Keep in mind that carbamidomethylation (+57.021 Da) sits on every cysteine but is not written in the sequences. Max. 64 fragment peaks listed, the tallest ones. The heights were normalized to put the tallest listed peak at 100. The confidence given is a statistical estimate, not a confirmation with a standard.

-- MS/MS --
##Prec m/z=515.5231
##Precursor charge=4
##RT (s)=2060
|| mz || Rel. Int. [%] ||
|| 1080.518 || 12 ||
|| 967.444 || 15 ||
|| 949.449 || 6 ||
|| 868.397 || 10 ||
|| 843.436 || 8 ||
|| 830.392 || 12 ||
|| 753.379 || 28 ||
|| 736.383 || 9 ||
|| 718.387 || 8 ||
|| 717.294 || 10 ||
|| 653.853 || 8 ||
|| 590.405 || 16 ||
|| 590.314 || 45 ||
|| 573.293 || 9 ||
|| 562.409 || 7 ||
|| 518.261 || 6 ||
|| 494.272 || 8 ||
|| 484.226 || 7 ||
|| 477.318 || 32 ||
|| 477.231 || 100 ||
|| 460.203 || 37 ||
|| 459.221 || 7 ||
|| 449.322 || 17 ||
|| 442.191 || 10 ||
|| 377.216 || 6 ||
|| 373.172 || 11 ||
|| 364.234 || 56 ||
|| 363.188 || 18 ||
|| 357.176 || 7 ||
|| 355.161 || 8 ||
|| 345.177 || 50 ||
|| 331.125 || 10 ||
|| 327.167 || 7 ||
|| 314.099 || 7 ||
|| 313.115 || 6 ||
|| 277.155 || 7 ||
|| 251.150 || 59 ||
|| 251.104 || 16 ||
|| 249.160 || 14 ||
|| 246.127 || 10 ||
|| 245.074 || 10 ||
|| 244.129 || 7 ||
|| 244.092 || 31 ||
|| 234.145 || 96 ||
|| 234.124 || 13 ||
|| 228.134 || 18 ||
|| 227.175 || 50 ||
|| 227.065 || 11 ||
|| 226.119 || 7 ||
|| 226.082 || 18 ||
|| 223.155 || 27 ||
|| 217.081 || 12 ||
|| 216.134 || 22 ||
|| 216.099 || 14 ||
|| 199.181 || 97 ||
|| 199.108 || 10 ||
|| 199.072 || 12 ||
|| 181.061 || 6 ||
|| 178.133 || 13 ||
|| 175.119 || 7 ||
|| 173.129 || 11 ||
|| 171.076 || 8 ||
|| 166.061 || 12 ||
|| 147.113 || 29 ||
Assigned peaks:
477.231: y4
199.181: a2
234.145: y2
251.150: int(LH)
364.234: int(ILH)
227.175: b2
345.177: y3-H2O
590.314: y5
460.203: y4-NH3
477.318: b4
244.092: int(NE)
147.113: y1
753.379: y6
223.155: int(LH-CO)
216.134: y2-H2O
226.082: int(NE-H2O)
363.188: y3
228.134: int(LN)
449.322: a4
590.405: b5
216.099: int(NE-CO)
249.160: int(YL-CO)
199.072: int(TD-H2O)
217.081: int(TD)
373.172: int(KDE)
868.397: y7
331.125: int(NES)
573.293: y5-NH3
653.853: b11²⁺
355.161: int(KDE-H2O)
494.272: int(HLKD)
562.409: a5
459.221: y4-H2O
244.129: int(KD)
277.155: int(YL)
357.176: int(LNE)
313.115: int(NES-H2O)
Proposed peptide: IILHLKDEQTDYLNESK (99%)
Modified residues: none
Elemental formula: C91H147N23O31
Calculated mass: 2058.0633 Da
Share of listed intensity explained: 79%
Cleavages seen: 10 of 16
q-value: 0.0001
Measured neutral mass: 2058.063 Da
Order not shown by the fragments: L3-H4, K6-T10

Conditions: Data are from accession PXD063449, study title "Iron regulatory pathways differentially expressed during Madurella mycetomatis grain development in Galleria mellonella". The sample under study is from Madurella mycetomatis. The sample: strain: MM55; material: mycelia; treatment: iron limitation; time: 7 days; medium: iron-deplete yeast nitrogen base with glucose and glutamine, pH 6.5; extract: SDS lysate, FASP tryptic digest. The peptides result from digestion with trypsin. The measurements used Q Exactive as the mass spectrometer and HCD for fragmentation.